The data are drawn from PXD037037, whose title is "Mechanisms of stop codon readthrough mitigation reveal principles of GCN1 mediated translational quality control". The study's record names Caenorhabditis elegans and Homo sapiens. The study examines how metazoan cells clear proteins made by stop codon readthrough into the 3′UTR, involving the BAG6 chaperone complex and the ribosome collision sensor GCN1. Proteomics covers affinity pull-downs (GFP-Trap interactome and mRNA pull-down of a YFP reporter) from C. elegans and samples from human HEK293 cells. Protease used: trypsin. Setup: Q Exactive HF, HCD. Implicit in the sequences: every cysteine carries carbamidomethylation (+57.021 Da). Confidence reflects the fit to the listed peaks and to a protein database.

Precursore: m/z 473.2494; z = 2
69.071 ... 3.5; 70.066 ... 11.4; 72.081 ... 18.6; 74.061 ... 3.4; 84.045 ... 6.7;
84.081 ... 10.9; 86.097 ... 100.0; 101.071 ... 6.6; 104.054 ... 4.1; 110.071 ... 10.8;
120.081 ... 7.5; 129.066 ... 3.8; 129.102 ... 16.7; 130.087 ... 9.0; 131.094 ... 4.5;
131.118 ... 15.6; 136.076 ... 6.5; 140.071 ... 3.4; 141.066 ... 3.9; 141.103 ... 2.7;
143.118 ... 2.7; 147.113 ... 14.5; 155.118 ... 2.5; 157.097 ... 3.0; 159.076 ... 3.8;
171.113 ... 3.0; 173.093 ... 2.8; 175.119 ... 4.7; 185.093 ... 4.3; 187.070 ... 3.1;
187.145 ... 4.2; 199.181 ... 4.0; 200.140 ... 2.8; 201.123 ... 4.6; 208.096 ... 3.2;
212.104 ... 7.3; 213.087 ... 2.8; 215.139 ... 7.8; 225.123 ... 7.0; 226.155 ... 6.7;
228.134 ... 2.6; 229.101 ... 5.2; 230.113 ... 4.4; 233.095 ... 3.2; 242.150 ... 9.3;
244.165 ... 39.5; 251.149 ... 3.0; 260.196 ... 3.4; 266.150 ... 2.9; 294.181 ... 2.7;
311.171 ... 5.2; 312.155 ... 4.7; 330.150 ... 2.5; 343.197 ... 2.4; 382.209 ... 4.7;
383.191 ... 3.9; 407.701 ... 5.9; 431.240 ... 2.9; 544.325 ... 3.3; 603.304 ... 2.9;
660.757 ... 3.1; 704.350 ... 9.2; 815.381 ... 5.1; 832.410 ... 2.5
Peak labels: [(147.113, "y1+ +K"), (244.165, "y2+ +P"), (603.304, "y5+ +MPM"), (704.350, "y6+ +T"), (832.410, "y7+ +Q"), (242.150, "b2+ +IQ"), (343.197, "b3+ +T"), (129.102, "y1-H2O+"), (130.087, "y1-NH3+"), (226.155, "y2-H2O+"), (815.381, "y7-NH3+"), (407.701, "y7-H2O++"), (225.123, "b2-NH3+"), (212.104, "internal-QT-H2O"), (229.101, "internal-MP"), (230.113, "internal-QT"), (233.095, "internal-TM"), (330.150, "internal-TMP"), (70.066, "immonium P"), (74.061, "immonium T"), (84.045, "immonium Q-NH3"), (84.081, "immonium K-NH3"), (86.097, "immonium L/I"), (101.071, "immonium Q"), (104.054, "immonium M")]
Match: IQTMPMPK
Probability correct: 98%
Mods: none
Formula: C41H72N10O11S2
Calculated mass: 944.4823 Da
Error: +2.0 ppm
Precursor neutral mass: 944.484 Da